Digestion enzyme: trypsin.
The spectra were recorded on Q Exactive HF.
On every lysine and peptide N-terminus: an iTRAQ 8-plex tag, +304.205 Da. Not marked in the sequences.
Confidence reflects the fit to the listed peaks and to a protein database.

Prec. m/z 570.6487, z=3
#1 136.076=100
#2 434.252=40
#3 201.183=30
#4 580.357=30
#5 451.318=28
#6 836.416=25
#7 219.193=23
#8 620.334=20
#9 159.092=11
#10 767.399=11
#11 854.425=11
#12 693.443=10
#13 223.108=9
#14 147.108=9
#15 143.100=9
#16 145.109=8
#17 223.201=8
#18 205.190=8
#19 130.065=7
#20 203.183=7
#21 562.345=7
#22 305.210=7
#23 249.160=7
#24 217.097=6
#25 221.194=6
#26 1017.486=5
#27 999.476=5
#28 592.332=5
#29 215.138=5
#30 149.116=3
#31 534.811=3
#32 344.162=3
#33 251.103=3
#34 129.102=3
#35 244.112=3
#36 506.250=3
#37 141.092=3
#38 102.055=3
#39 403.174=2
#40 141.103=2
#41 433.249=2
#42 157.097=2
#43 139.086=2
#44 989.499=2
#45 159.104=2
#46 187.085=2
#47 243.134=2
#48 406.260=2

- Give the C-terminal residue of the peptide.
  K (lysine).

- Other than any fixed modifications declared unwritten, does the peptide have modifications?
  No, there is none to report.

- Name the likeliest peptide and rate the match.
  EWFSYLEK [high, 99%]

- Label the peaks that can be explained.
  - 451.318: y1+ +K
- 580.357: y2+ +E
- 693.443: y3+ +L
- 434.252: b1+ +E
- 620.334: b2+ +W
- 767.399: b3+ +F
- 854.425: b4+ +S
- 1017.486: b5+ +Y
- 562.345: y2-H2O+
- 836.416: b4-H2O+
- 999.476: b5-H2O+
- 406.260: a1+
- 592.332: a2+
- 989.499: a5+
- 215.138: int LE-CO
- 223.108: int SY-CO
- 243.134: int LE
- 251.103: int SY
- 102.055: immonium E
- 136.076: immonium Y
- 159.092: immonium W
- 305.210: tag ion

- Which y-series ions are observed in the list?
  y1, y2 and y3.